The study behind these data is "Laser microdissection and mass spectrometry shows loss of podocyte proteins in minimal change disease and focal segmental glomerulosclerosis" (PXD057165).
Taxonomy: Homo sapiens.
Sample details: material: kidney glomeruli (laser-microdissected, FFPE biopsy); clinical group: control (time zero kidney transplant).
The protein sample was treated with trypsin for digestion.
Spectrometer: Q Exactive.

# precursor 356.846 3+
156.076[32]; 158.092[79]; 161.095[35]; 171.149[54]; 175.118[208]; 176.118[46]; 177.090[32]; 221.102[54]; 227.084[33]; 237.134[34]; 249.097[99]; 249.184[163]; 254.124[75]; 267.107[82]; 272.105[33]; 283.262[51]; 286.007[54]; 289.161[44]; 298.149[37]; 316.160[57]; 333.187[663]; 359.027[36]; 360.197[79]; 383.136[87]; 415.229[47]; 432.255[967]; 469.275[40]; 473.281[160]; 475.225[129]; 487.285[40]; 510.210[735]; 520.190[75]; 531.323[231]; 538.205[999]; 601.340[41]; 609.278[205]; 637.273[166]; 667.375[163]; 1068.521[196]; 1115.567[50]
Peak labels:
175.118  y1
333.187  y3
432.255  y4
531.323  y5
272.105  b2
538.205  b4
637.273  b5
158.092  y1-NH3
316.160  y3-NH3
415.229  y4-NH3
383.136  b3-H2O
520.190  b4-H2O
510.210  a4
609.278  a5
1068.521  precursor
237.134  internal HV
249.097  internal EH-H2O
267.107  internal EH
Proposed sequence: C(+39.99)KEHVVGTR
Probability correct: 0.75
Could also be: another sequence or form 0.25